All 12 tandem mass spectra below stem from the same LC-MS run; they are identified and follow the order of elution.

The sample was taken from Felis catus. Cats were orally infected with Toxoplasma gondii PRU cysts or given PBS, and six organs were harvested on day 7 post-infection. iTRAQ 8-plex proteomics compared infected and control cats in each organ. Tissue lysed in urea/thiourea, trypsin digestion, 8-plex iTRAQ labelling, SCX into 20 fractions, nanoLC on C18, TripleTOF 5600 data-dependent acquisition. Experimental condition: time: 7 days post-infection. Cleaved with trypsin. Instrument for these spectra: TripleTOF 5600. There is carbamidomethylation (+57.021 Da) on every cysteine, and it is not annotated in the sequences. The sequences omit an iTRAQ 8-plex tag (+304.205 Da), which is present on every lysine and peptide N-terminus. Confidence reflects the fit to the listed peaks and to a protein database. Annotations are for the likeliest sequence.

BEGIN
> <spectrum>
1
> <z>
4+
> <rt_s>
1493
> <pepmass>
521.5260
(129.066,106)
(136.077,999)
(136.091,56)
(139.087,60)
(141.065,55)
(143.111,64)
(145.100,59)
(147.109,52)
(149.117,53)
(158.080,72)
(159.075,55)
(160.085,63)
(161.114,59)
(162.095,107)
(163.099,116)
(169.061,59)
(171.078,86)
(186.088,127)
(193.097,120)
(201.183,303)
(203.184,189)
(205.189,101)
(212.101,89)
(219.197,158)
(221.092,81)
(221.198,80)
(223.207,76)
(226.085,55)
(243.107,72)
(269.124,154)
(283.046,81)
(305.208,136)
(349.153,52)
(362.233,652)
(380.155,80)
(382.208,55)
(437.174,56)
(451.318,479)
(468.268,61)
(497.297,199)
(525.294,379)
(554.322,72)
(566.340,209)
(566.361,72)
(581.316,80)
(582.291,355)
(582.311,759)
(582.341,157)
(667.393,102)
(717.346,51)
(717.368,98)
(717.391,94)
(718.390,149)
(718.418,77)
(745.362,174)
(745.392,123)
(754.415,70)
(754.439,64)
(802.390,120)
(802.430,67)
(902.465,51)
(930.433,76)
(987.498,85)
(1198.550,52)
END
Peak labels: 451.318 y1 | 566.340 y2 | 667.393 y3 | 754.415 y4 | 362.233 b1 | 525.294 b2 | 582.311 b3 | 745.392 b4 | 802.390 b5 | 987.498 b7 | 1198.550 b10-H2O | 497.297 a2 | 554.322 a3 | 129.066 int. GA | 141.065 int. GT-H2O | 159.075 int. GT | 186.088 int. GQ | 193.097 int. YG-CO | 221.092 int. YG | 243.107 int. GQG | 136.077 imm Y
ID: GYGYGQGAGTLSTDK (0.99)

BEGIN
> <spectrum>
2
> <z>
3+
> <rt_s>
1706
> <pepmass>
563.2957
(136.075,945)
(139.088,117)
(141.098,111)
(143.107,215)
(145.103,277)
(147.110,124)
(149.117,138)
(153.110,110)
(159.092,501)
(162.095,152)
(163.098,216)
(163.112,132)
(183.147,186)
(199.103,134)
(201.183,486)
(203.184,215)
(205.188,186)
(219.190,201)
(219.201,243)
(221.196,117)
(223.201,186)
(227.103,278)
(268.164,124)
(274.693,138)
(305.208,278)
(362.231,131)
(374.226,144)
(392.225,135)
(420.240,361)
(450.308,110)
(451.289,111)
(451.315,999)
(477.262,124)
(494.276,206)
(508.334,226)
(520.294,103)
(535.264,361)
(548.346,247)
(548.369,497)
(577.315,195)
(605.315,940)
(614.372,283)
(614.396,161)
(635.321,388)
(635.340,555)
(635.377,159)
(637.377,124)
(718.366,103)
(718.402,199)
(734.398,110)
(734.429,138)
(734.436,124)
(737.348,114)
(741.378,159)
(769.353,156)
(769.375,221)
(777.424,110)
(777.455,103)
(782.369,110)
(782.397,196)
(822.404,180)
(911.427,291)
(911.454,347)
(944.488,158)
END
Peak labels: 451.315 y1 | 614.372 y2 | 777.455 y3 | 520.294 b2 | 635.321 b3 | 782.397 b4 | 911.454 b5 | 136.075 imm Y | 305.208 tag ion
ID: SQDFEYYK (0.99)

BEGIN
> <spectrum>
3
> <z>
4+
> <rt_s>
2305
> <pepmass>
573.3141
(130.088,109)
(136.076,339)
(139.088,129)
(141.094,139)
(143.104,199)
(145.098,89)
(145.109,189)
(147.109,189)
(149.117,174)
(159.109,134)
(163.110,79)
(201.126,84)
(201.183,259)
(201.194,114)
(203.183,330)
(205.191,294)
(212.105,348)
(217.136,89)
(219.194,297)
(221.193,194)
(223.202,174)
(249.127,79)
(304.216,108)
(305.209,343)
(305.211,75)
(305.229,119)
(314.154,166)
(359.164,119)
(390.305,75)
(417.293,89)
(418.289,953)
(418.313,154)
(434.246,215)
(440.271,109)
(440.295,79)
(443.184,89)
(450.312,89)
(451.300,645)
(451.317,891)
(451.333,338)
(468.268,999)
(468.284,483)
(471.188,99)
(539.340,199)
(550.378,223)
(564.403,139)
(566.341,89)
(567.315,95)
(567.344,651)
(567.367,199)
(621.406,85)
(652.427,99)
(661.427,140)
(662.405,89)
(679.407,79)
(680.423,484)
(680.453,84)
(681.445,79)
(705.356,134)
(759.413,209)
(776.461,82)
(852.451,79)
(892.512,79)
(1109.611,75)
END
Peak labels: 451.317 y1 | 564.403 y2 | 418.289 b1 | 776.461 b4 | 661.427 y3-H2O | 662.405 y3-NH3 | 1109.611 b7-H2O | 390.305 a1 | 136.076 imm Y | 305.211 tag ion
ID: LPFNTYSVQAGEDLK (0.90)

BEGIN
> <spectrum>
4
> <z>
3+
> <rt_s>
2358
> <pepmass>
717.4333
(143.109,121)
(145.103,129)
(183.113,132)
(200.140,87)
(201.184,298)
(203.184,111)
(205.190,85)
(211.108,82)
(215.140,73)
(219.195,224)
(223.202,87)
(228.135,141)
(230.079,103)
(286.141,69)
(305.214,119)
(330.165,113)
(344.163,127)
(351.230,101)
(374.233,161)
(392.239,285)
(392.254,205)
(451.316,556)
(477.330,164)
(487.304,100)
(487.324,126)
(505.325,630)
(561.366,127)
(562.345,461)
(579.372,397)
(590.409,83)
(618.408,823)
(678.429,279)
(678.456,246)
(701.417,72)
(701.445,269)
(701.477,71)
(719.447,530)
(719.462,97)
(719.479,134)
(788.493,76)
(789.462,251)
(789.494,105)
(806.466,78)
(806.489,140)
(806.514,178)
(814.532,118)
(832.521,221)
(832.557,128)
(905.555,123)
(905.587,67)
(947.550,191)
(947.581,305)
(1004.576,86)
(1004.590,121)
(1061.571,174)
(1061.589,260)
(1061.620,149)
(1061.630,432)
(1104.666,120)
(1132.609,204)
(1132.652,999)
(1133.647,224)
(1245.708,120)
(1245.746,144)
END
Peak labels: 451.316 y1 | 579.372 y2 | 678.456 y3 | 806.514 y4 | 905.587 y5 | 392.239 b1 | 505.325 b2 | 618.408 b3 | 719.462 b4 | 832.557 b5 | 947.581 b6 | 1004.590 b7 | 1061.620 b8 | 1132.652 b9 | 1245.746 b10 | 561.366 y2-H2O | 562.345 y2-NH3 | 788.493 y4-H2O | 789.462 y4-NH3 | 487.324 b2-H2O | 701.445 b4-H2O | 814.532 b5-H2O | 477.330 a2 | 590.409 a3 | 1104.666 a9 | 200.140 int. VQ-CO | 215.140 int. IT | 228.135 int. VQ | 230.079 int. DGG | 286.141 int. LDG | 330.165 int. TLD | 305.214 tag ion | 1133.647 b9 13C
ID: SIITLDGGALVQVQK (0.99)

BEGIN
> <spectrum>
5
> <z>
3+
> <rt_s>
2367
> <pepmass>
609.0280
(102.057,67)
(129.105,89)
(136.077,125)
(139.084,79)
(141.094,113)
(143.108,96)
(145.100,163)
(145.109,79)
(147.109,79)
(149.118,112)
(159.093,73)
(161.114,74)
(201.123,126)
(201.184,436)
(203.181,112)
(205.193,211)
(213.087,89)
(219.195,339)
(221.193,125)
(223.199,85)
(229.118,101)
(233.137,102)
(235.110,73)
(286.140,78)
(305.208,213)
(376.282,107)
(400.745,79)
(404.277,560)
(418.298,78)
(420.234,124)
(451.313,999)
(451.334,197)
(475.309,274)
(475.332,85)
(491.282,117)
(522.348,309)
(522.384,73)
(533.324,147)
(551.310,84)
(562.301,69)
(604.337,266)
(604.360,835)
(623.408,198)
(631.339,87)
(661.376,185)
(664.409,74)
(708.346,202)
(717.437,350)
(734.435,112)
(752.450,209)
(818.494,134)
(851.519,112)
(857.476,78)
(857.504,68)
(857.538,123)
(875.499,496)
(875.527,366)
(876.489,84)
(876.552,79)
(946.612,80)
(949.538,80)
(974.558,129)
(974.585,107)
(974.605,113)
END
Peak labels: 451.313 y1 | 522.348 y2 | 623.408 y3 | 752.450 y4 | 851.519 y5 | 404.277 b1 | 475.309 b2 | 604.360 b3 | 717.437 b4 | 818.494 b5 | 875.527 b6 | 974.585 b7 | 734.435 y4-H2O | 857.504 b6-H2O | 376.282 a1 | 201.123 int. VE-CO | 229.118 int. VE | 102.057 imm E
ID: VAEITGVVETAK (0.99)

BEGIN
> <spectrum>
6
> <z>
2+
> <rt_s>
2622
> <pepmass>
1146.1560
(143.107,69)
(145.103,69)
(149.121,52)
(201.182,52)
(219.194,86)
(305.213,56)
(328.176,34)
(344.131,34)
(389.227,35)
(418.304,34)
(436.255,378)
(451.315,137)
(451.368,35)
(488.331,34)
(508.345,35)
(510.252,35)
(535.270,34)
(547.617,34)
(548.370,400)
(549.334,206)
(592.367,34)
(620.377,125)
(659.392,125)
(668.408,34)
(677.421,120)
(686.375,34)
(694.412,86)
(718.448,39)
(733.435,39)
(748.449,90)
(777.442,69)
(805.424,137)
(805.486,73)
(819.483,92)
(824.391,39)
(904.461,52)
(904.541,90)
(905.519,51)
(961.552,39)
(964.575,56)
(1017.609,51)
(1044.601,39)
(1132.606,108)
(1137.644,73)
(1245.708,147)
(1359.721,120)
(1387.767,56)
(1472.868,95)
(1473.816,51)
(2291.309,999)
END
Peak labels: 451.315 y1 | 548.370 y2 | 677.421 y3 | 748.449 y4 | 819.483 y5 | 694.412 y10++ | 436.255 b1 | 549.334 b2 | 620.377 b3 | 904.541 b6 | 1017.609 b7 | 1245.708 b9 | 1472.868 b11 | 659.392 b4-H2O | 1137.644 precursor-NH3++ | 305.213 tag ion
ID: MIAGQVLDINLAAEPK (0.99)

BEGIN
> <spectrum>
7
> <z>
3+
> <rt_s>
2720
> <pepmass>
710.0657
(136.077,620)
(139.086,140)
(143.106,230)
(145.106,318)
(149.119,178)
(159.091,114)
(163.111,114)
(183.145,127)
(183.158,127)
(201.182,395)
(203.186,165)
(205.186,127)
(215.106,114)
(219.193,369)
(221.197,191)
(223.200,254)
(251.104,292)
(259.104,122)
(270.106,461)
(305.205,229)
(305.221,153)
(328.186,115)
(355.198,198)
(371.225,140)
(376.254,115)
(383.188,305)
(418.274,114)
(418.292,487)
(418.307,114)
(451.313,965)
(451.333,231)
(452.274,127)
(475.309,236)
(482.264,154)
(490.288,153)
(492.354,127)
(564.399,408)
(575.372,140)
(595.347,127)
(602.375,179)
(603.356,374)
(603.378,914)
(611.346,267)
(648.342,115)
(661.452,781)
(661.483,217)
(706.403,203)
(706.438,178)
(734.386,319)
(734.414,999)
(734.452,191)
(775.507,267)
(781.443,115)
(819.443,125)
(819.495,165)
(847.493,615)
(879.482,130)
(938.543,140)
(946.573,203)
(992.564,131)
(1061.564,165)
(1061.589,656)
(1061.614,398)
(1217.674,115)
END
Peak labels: 451.313 y1 | 564.399 y2 | 661.452 y3 | 775.507 y4 | 418.292 b1 | 475.309 b2 | 603.378 b3 | 734.414 b4 | 847.493 b5 | 946.573 b6 | 1061.589 b7 | 575.372 a3 | 328.186 int. IVD | 136.077 imm Y
ID: LGQMIVDYENPLK (0.99)

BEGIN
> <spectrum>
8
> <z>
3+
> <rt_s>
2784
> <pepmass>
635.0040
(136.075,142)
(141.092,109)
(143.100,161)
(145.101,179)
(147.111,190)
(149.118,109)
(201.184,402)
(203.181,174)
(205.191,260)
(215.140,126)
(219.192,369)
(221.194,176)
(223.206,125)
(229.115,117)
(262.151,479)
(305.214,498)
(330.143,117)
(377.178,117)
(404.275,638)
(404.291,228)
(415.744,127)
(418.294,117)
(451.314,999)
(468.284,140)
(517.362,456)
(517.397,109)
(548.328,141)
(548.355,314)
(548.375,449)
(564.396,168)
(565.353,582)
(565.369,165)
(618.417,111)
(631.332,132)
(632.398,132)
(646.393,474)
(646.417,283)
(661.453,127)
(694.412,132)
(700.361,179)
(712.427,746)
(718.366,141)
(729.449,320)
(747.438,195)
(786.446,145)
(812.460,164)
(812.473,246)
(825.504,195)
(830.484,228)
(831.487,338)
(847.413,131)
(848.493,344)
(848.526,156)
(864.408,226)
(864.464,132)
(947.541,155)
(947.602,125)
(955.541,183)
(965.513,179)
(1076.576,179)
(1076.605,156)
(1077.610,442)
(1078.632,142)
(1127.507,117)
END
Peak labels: 451.314 y1 | 548.375 y2 | 468.284 b1 | 631.332 b2 | 718.366 b3 | 1127.507 b6 | 700.361 b3-H2O | 847.413 b4-H2O | 136.075 imm Y
ID: YYSFFDLDPK (0.90)

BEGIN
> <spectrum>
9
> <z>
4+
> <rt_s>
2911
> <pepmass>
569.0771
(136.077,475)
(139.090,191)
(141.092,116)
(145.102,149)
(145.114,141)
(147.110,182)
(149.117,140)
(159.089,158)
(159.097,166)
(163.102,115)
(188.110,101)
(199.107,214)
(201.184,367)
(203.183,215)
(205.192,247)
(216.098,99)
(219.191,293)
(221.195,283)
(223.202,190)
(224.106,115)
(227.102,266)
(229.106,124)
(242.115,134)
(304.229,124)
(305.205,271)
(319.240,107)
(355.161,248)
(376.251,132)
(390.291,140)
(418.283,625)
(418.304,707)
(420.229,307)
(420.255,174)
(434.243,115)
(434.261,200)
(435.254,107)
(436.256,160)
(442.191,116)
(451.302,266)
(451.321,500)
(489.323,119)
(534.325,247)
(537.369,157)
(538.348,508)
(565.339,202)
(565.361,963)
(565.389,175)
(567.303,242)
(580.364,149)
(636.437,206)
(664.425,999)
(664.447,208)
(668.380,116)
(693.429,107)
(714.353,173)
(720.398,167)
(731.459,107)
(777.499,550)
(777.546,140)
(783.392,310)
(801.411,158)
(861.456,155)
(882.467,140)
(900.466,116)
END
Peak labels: 451.321 y1 | 538.348 y2 | 418.304 b1 | 565.361 b2 | 664.425 b3 | 537.369 a2 | 636.437 a3 | 242.115 int. SPG | 355.161 int. PEQ | 442.191 int. PEQS | 136.077 imm Y
ID: LFVLLPEQSPGSYSK (0.90)

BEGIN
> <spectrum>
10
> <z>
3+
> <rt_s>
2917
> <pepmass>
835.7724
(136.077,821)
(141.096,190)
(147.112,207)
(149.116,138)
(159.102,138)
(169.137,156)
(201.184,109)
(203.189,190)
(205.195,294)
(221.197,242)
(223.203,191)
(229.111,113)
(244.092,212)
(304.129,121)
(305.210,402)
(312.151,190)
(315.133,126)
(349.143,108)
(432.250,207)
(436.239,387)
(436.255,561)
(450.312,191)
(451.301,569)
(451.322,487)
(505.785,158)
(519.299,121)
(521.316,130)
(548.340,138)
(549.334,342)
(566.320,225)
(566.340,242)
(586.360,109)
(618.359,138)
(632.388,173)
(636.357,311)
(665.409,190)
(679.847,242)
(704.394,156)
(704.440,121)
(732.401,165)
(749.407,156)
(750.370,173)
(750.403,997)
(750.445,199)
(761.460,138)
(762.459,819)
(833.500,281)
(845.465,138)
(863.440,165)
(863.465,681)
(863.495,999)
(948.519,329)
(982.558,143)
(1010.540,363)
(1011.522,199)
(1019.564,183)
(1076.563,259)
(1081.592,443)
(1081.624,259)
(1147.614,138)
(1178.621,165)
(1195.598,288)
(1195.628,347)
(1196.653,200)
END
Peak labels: 451.322 y1 | 566.340 y2 | 665.409 y3 | 762.459 y4 | 833.500 y5 | 948.519 y6 | 1019.564 y7 | 1076.563 y8 | 1147.614 y9 | 436.255 b1 | 549.334 b2 | 636.357 b3 | 750.403 b4 | 863.495 b5 | 1010.540 b6 | 1081.592 b7 | 1195.628 b8 | 548.340 y2-H2O | 618.359 b3-H2O | 732.401 b4-H2O | 845.465 b5-H2O | 1178.621 b8-NH3 | 982.558 a6 | 244.092 int. GAD | 312.151 int. PVD | 136.077 imm Y | 305.210 tag ion
ID: MLSNLFANYAGADAPVDK (0.99)

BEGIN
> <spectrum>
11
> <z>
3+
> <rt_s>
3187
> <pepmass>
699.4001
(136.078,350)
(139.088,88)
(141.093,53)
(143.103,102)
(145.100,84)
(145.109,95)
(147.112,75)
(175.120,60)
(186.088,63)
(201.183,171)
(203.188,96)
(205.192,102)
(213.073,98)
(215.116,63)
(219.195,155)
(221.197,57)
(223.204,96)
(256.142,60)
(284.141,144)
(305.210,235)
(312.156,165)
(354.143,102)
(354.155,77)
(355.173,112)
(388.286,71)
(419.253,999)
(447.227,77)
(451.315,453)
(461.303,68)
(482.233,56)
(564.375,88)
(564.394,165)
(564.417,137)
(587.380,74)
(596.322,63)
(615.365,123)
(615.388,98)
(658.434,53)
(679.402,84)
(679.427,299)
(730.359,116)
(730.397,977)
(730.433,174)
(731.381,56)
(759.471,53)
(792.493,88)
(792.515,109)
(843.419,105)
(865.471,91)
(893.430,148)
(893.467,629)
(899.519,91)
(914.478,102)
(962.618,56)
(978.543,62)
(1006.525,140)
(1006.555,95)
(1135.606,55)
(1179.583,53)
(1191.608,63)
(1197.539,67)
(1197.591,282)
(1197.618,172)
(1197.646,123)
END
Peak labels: 451.315 y1 | 564.394 y2 | 679.427 y3 | 792.515 y4 | 962.618 y6 | 419.253 b1 | 615.388 b3 | 730.397 b4 | 893.467 b5 | 1006.555 b6 | 1191.608 b8 | 587.380 a3 | 865.471 a5 | 186.088 int. QG | 312.156 int. PVD | 136.078 imm Y | 305.210 tag ion
ID: NPVDYIQGLLDLK (0.90)

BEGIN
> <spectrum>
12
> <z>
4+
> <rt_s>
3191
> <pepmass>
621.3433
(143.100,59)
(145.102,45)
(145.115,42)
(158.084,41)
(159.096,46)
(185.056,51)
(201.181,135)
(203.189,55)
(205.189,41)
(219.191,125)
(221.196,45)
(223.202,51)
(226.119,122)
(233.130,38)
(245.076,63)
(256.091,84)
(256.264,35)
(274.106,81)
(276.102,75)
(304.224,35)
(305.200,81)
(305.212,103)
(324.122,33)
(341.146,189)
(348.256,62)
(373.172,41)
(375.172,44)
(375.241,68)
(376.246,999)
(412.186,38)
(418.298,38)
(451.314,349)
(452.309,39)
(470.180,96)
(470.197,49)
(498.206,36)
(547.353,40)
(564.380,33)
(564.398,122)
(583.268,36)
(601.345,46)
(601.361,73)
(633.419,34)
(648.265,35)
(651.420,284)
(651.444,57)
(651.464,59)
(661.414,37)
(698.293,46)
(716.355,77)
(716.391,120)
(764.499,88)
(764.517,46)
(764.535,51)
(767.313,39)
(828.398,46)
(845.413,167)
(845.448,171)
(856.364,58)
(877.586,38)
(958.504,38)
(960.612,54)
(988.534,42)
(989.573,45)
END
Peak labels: 451.314 y1 | 564.398 y2 | 651.444 y3 | 764.517 y4 | 877.586 y5 | 376.246 b1 | 601.361 b3 | 716.391 b4 | 845.413 b5 | 958.504 b6 | 633.419 y3-H2O | 828.398 b5-NH3 | 348.256 a1 | 341.146 int. PQD | 373.172 int. DSAV | 583.268 int. PQDEI | 698.293 int. PQDEID | 305.212 tag ion
ID: APQDEIDSAVQM(ox)LLSLK (0.99)